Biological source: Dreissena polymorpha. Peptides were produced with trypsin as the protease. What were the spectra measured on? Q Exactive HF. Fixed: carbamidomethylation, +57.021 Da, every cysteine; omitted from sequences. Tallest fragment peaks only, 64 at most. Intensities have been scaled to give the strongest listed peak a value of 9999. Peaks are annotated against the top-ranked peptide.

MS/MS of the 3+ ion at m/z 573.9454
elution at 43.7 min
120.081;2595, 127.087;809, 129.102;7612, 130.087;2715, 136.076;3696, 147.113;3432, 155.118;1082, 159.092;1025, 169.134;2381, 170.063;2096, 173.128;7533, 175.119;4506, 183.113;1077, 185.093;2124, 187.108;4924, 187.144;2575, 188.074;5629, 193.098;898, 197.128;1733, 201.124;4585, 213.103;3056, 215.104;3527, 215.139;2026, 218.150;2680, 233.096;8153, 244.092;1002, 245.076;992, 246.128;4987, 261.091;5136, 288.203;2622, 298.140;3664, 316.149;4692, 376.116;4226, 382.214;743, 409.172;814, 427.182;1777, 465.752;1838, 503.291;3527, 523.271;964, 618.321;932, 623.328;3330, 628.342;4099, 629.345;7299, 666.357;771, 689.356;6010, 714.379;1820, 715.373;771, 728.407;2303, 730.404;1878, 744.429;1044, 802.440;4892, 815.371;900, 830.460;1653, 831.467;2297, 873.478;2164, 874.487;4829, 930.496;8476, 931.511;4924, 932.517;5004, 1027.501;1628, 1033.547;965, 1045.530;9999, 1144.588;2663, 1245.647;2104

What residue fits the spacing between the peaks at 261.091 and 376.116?
A gap of 115.025 fits aspartate (D), residue mass 115.027.

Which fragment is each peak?
y1-H2O (129.102), y1-NH3 (130.087), y1 (147.113), y2-NH3 (201.124), y2 (218.150), a2 (233.096), internal DGA (244.092), b2 (261.091), internal DVT-H2O (298.140), internal DVT (316.149), b3 (376.116), y9++ (465.752), y4 (503.291), y10++ (523.271), y5 (618.321), y12++ (623.328), y6 (689.356), y7 (802.440), y8 (873.478), y9 (930.496), y10-H2O (1027.501), y10 (1045.530), y11 (1144.588), y12 (1245.647)

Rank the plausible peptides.
MEDVTVDGALADREAK
Conf.: confident

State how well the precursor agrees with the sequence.
The theoretical value, m/z 573.9454, yields a relative error of -0.1 ppm.

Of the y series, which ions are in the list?
y1, y2, y4, y5, y6, y7, y8, y9, y10, y11 and y12.